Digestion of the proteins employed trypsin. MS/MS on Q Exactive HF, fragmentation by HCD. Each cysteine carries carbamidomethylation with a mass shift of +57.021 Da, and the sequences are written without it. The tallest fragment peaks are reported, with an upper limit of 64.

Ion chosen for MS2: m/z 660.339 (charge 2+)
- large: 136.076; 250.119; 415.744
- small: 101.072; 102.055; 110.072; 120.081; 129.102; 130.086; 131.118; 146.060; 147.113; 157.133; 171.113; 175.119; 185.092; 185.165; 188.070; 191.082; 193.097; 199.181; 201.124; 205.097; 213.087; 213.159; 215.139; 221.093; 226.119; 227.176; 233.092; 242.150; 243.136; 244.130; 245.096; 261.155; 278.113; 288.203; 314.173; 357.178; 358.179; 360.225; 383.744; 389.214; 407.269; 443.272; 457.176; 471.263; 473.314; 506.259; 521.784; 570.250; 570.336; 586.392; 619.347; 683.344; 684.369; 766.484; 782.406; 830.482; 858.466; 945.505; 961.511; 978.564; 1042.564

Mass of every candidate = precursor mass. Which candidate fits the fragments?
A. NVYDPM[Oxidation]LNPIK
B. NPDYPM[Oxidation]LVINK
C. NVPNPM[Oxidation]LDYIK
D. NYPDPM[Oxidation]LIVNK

D, i.e. NYPDPM[Oxidation]LIVNK. Ion types: b and y; matched: 1 for A, 6 for B, 1 for C and 10 for D.

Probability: 99%
Fragment assignments: 129.10 y1-H2O | 130.09 y1-NH3 | 136.08 imm Y | 147.11 y1 | 185.09 internal PD-CO | 185.17 internal IV-CO | 199.18 internal LI-CO | 213.09 internal PD | 213.16 internal IV | 227.18 internal LI | 244.13 y2-NH3 | 245.10 internal PM[Oxidation] | 250.12 a2 | 261.16 y2 | 278.11 b2 | 358.18 internal PM[Oxidation]L | 360.23 y3 | 383.74 y7-CH4SO^2 | 415.74 y7^2 | 457.18 internal PDPM[Oxidation] | 471.26 internal PM[Oxidation]LI | 521.78 y9^2 | 586.39 y5 | 683.34 internal PDPM[Oxidation]LI | 766.48 y7-CH4SO | 830.48 y7 | 945.51 y8 | 978.56 y9-CH4SO | 1042.56 y9